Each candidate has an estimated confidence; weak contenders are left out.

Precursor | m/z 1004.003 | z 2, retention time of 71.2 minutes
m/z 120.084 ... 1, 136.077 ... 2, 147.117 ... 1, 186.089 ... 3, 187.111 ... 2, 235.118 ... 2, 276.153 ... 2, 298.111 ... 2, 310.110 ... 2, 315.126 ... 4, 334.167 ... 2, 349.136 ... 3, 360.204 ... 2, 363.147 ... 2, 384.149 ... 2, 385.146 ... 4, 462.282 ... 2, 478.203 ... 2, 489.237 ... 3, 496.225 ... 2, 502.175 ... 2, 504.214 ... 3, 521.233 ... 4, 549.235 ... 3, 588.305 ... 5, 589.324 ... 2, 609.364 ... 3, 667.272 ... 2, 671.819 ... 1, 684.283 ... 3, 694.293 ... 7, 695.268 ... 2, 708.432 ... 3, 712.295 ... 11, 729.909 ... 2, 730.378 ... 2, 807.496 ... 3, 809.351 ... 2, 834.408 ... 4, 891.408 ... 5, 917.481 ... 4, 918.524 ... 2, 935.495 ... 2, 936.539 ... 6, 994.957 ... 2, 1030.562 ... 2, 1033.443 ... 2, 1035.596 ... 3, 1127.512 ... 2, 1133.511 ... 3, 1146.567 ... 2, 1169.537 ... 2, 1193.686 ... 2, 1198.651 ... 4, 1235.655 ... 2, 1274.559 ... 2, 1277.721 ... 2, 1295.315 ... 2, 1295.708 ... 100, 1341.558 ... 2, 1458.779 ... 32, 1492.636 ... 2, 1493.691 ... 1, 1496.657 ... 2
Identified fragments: 147.117 y1 +K, 462.282 y4 +TIT, 609.364 y5 +F, 708.432 y6 +V, 807.496 y7 +V, 936.539 y8 +E, 1035.596 y9 +V, 1198.651 y10 +Y, 1295.708 y11 +P, 1458.779 y12 +Y, 729.909 y12^2+, 186.089 b2 +GQ, 315.126 b3 +E, 549.235 b5 +SF, 712.295 b6 +Y, 809.351 b7 +P, 918.524 y8-18, 1277.721 y11-18, 298.111 b3-17, 384.149 b4-18, 385.146 b4-17, 694.293 b6-18, 695.268 b6-17, 521.233 a5, 489.237 int PYVE, 588.305 int PYVEV, 120.084 imm F, 136.077 imm Y
Assignment: GQESFYPYVEVVFTITK
Est. probability: 99%
PTMs: none; Calculated mass: 2006.0037 Da; Share of listed intensity explained: 75%; Bonds covered: 12 of 16; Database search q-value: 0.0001

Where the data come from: Digest: trypsin.